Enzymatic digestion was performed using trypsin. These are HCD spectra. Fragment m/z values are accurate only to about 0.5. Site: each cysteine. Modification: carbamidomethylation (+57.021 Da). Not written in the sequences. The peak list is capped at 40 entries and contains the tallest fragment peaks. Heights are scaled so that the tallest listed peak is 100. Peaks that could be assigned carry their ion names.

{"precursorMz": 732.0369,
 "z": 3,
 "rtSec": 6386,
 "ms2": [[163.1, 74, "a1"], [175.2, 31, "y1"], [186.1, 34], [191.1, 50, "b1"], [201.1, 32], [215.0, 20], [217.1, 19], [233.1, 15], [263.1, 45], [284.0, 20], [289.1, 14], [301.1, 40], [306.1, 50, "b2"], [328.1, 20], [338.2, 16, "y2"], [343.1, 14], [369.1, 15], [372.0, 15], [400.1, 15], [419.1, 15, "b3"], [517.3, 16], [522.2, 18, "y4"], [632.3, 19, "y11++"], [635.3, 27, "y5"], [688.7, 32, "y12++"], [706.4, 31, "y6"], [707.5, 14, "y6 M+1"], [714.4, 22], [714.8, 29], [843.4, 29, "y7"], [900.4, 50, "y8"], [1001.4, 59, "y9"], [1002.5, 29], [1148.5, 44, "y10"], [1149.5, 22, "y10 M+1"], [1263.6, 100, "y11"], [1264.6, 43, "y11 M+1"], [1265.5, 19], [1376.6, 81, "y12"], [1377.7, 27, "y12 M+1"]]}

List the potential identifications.
[Carbamyl]-FDLGQDVIDFTGHALALYR, probable, 90%

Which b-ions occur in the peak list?
b1, b2 and b3.

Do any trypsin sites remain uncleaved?
It has none.

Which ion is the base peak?
The ion y11 gives the peak at m/z 1263.6; it corresponds to the last 11 residues (DFTGHALALYR), charge 1+.